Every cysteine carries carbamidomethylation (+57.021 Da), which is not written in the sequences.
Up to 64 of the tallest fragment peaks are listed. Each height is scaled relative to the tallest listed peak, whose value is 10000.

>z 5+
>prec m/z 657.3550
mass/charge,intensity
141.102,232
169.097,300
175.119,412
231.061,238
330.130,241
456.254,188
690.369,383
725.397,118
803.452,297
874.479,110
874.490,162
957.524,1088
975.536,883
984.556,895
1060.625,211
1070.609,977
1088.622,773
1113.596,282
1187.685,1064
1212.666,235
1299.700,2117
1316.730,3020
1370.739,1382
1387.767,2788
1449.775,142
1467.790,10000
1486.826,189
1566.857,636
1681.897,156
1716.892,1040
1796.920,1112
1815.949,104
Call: DRIAPHLATLVEAVN[Deamidated]DVPASVEPSAVALRDR
Match confidence: probable, 95%
Molecular formula: C142H236N42O47
Calculated monoisotopic mass: 3281.7368 Da
Protein match: Nuclear anchorage protein 1 (anc-1, Q9N4M4)
Species: Caenorhabditis elegans
Residues the ladder does not order: D1-I3, P5-H6, P23-D30
Peak assignments: 141.102 int AP-CO | 169.097 int AP | 175.119 y1 | 231.061 int N[Deamidated]D | 330.130 int VN[Deamidated]D | 456.254 b4 | 690.369 b6 | 725.397 y14-H2O^2 | 803.452 b7 | 874.490 b8 | 957.524 b9-H2O | 975.536 b9 | 984.556 y9 | 1060.625 a10 | 1070.609 b10-H2O | 1088.622 b10 | 1113.596 y10 | 1187.685 b11 | 1212.666 y11 | 1299.700 y12 | 1316.730 b12 | 1370.739 y13 | 1387.767 b13 | 1449.775 y28^2 | 1467.790 y14 | 1486.826 b14 | 1566.857 y15 | 1681.897 y16 | 1716.892 b16 | 1796.920 y17 | 1815.949 b17

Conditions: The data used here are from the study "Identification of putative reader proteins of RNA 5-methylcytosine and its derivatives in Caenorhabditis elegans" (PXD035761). The sample derives from Caenorhabditis elegans. Recorded for this sample: material: whole worm lysate, RNA bait pulldown; time: gravid adult; medium: NGM plates with E. coli HB101. Proteolytic enzyme: trypsin. Data acquired on Q Exactive. These are deconvoluted peaks, so an ion of higher charge, the precursor included, can appear at its 1+ m/z.